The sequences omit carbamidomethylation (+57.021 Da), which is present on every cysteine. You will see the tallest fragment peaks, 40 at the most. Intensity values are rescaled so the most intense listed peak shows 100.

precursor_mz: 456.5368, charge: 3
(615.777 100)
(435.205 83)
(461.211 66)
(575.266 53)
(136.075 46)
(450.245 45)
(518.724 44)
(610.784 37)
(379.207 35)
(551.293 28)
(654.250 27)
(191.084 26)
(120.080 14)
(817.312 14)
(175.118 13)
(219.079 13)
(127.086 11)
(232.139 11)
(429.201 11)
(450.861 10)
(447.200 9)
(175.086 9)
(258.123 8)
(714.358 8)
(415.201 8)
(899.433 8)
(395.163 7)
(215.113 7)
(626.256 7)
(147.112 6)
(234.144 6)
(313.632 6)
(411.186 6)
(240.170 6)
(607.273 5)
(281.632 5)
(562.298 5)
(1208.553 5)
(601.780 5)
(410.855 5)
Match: M(ox)ALDGQYTAFGR with a sodium ion in place of a proton (+21.982 Da) (unlocalised)
Reliability: probable, 90%
Protein match: dolichyl-phosphooligosaccharide-protein glycotransferase (NVIE_025270, A0A060HUN4)
Location: 867-878
Protein's organism: Nitrososphaera viennensis
Measured neutral mass: 1366.589 Da
Peak annotations:
435.205: parent-CH4SO+++
575.266: y10++
136.075: imm(Y)
450.245: y4
518.724: y9++
610.784: y11++
379.207: y3
551.293: y5
654.250: b6
191.084: a2
120.080: imm(F)
817.312: b7
175.118: y1
219.079: b2
232.139: y2
450.861: parent-NH3+++
714.358: y6
899.433: y8
215.113: y2-NH3
626.256: a6
601.780: y11-H2O++

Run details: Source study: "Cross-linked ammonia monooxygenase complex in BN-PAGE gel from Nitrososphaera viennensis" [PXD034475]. Species sampled: Nitrososphaera viennensis EN76. The sample: strain: EN76; material: membrane protein complex (ammonia monooxygenase band); treatment: DSSO cross-linking; medium: freshwater medium with ammonium chloride and pyruvate, continuous culture; extract: DDM membrane extract, BN-PAGE band 7. The proteins had been digested by trypsin. Acquisition details: instrument Q Exactive HF, fragmentation HCD.